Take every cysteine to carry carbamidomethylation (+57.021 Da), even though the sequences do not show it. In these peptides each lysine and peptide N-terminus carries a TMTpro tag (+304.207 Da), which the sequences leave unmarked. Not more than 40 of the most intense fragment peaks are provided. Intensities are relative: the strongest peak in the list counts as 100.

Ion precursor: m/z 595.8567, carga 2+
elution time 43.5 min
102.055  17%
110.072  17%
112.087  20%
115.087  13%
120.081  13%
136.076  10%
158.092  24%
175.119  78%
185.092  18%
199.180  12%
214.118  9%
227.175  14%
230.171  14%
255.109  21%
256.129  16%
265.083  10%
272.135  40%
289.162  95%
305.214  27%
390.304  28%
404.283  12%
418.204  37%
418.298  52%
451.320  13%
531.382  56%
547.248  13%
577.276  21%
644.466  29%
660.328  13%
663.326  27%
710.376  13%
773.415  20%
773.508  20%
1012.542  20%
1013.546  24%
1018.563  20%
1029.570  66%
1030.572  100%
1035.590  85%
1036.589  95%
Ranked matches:
1. ILIEENR [99%]
Modifications: only the fixed ones
Formula: C46[13C]7H92N12[15N]2O16
Theoretical neutral mass: 1189.6991 Da
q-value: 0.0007
Taxon: Homo sapiens
Observed mass: 1189.699 Da
Stretches of unproven order: none
Assigned peaks: imm E = 102.055; imm R-NH3 = 112.087; y1-NH3 = 158.092; y1 = 175.119; int. LI-CO = 199.180; int. LI = 227.175; y2-NH3 = 272.135; y2 = 289.162; whole tag = 305.214; a1 = 390.304; y3 = 418.204; b1 = 418.298; b2 = 531.382; y4 = 547.248; b3 = 644.466; y5 = 660.328; y6 = 773.415; b4 = 773.508

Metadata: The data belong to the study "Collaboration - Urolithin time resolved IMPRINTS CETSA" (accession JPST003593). Sample organism: Homo sapiens. The peptides come from proteins digested with trypsin. Spectra were acquired by HCD fragmentation; the instrument was Q Exactive.